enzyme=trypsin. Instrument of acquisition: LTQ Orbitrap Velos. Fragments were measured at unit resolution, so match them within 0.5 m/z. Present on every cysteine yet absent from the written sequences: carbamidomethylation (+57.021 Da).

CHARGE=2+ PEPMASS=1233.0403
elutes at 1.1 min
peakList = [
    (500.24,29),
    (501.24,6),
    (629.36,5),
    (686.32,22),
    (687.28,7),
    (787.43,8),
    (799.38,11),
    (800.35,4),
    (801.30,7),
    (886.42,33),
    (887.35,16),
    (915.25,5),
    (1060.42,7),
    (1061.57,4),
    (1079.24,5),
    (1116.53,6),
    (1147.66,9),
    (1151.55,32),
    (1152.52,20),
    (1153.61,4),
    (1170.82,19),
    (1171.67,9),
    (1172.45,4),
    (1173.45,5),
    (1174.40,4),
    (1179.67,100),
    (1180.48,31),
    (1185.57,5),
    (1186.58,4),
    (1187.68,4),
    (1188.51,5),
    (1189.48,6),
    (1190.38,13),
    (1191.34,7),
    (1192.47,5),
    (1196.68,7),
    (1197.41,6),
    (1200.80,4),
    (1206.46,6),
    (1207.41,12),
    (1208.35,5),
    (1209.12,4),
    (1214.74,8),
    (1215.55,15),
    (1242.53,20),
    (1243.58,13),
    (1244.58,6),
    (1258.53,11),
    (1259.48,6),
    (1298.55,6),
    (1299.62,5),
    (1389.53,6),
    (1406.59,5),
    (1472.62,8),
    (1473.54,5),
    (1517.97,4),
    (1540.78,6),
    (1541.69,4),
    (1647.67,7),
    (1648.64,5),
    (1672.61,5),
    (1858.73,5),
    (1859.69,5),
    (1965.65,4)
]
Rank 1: SNQNTCINQM[+15.9949]P[+15.9949]CVSLGEPVER
Assignment confidence: tentative
Peak annotations:
y4	500.24
y4 iso1	501.24
y5	629.36
y6	686.32
y7	799.38
b7-NH3	801.30
y8	886.42
y8 iso1	887.35
b8-NH3	915.25
b9	1060.42
b9 iso1	1061.57
b10-NH3	1190.38
b10-NH3 iso1	1191.34
b10	1207.41
b10 iso1	1208.35
y11	1258.53
y11 iso1	1259.48
y14	1647.67
b17	1965.65